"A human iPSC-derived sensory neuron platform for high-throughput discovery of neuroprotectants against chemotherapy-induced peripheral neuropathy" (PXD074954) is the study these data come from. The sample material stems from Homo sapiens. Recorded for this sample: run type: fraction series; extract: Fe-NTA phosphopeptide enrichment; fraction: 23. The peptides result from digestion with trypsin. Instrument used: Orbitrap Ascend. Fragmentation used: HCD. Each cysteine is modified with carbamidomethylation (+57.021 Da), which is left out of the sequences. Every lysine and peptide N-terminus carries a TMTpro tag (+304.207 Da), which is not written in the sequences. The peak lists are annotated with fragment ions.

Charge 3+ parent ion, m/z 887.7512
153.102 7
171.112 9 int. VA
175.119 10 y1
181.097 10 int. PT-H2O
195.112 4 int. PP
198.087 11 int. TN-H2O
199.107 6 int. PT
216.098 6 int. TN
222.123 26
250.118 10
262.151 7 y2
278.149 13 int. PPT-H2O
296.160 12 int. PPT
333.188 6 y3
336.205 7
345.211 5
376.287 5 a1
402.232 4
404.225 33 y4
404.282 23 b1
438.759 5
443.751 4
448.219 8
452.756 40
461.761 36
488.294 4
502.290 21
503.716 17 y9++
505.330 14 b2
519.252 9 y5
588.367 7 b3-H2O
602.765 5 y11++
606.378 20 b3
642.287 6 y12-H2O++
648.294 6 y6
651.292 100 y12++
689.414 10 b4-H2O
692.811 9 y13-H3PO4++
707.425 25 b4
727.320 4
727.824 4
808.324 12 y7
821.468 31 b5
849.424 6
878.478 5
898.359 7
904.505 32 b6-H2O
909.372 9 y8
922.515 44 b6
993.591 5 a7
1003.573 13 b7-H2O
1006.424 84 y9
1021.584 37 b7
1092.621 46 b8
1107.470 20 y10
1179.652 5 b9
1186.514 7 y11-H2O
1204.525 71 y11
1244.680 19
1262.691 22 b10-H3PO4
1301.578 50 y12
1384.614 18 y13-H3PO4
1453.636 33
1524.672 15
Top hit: VTTTNTVAST[+79.9663]PPTPTCEDAASR
ID confidence: confident
PTMs: phosphorylation on T10; Elemental formula: C100[13C]7H179N28[15N]2O44PS; Error: -0.3 ppm; Explained intensity: 77%; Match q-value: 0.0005; Order not fixed by the main ion series: none